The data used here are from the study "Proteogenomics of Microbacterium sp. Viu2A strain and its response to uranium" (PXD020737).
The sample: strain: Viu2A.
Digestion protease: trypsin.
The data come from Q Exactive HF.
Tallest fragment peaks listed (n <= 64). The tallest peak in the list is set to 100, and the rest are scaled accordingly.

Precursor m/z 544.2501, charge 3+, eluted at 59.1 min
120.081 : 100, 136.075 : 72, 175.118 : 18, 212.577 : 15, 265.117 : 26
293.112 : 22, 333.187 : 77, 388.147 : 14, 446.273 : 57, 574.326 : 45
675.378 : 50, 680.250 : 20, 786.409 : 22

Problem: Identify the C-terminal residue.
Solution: Arginine (R)

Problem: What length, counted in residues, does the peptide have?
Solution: 14 residues long.

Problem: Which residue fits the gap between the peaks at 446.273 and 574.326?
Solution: It works out to 128.053, which fits glutamine (Q) (residue mass 128.059).

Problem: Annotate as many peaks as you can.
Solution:
mz,ion
175.12,y1 +R
333.19,y3 +GT
446.27,y4 +L
574.33,y5 +Q
675.38,y6 +T
293.11,b2 +YE
680.25,b6
786.41,y7-H2O
265.12,a2
388.15,int GSQD
120.08,imm F
136.08,imm Y

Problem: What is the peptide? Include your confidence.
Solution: YEGSQDFETQLGTR
ID confidence: confident, 99%

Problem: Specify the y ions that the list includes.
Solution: y1, y3, y4, y5 and y6.

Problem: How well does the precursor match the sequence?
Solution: The calculated m/z equals 544.2496; accordingly, the error equals +0.9 ppm.

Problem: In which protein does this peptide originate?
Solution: Extracellular solute-binding protein (PWF71_13310, A0AAJ5V9D1, Microbacterium maritypicum), residues 76 to 89; it is shared, with other genes numbering 1.